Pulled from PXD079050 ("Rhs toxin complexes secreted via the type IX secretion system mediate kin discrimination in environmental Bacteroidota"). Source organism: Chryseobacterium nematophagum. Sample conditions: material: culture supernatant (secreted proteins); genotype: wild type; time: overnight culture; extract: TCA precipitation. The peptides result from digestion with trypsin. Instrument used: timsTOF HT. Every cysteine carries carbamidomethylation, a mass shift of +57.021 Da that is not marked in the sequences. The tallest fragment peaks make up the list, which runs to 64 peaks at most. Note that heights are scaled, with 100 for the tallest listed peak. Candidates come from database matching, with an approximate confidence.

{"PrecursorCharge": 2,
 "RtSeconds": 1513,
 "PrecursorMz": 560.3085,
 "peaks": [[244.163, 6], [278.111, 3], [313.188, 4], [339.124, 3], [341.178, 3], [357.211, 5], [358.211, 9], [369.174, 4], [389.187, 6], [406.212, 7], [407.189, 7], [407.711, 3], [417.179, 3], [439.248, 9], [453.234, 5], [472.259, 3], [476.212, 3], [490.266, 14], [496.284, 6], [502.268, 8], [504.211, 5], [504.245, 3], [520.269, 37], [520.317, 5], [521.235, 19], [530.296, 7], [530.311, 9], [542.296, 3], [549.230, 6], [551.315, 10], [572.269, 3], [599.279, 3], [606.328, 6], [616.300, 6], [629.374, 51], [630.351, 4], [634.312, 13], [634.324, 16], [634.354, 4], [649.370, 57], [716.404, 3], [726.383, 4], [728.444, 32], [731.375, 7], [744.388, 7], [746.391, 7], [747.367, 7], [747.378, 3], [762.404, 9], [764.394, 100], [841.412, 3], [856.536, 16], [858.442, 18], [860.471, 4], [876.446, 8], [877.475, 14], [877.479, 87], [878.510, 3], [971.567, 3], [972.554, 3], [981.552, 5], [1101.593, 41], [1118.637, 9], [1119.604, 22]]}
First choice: EIIDKYNPK [0.99]
Mods: none
Chemical formula: C51H82N12O16
Error: +4.7 ppm
Specificity: one end was not made by the enzyme
Order not shown by the fragments: E1-I2, K5-Y6, P8-K9
Peak labels: 244.163 [y2], 341.178 [y3-NH3], 357.211 [internal IDK], 358.211 [y3], 406.212 [internal KYN], 439.248 [y7(2+)], 453.234 [b4-H2O], 504.245 [y4-NH3], 521.235 [internal DKYN], 649.370 [y5], 744.388 [b6-H2O], 746.391 [y6-H2O], 747.367 [y6-NH3], 762.404 [b6], 764.394 [y6], 858.442 [b7-H2O], 876.446 [b7], 877.479 [y7], 972.554 [y8-H2O], 1119.604 [p]